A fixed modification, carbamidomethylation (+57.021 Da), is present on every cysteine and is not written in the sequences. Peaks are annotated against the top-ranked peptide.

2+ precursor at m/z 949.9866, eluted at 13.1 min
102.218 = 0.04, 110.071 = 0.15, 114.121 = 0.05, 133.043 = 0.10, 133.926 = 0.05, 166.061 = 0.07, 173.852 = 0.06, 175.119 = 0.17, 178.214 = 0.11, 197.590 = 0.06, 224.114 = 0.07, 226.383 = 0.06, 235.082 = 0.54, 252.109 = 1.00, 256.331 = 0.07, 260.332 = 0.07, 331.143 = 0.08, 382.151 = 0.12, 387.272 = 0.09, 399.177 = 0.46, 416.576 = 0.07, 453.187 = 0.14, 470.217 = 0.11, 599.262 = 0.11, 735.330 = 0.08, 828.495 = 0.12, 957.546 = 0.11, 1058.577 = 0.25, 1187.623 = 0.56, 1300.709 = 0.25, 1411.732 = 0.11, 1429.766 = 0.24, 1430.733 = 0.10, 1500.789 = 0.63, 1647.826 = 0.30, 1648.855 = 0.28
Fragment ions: H immonium 110.07, y1+ 175.12, a2+ 224.11, b2-NH3+ 235.08, b2+ 252.11, b3-NH3+ 382.15, y3+ 387.27, b3+ 399.18, b4-NH3+ 453.19, b4+ 470.22, b5+ 599.26, y7+ 828.50, y8+ 957.55, y9+ 1058.58, y10+ 1187.62, y11+ 1300.71, y12-H2O+ 1411.73, y12+ 1429.77, y13+ 1500.79
Candidate: NHFAEIETELQAELVR
How sure: very high
Elemental formula: C83H131N23O28
Theoretical neutral mass: 1897.9534 Da
Matched intensity: 76%
Cleavages seen: 10 of 15

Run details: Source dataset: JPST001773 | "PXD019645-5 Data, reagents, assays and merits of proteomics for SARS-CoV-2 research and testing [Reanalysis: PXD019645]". The proteins underwent trypsin digestion. The instrument in this experiment was Orbitrap Fusion Lumos.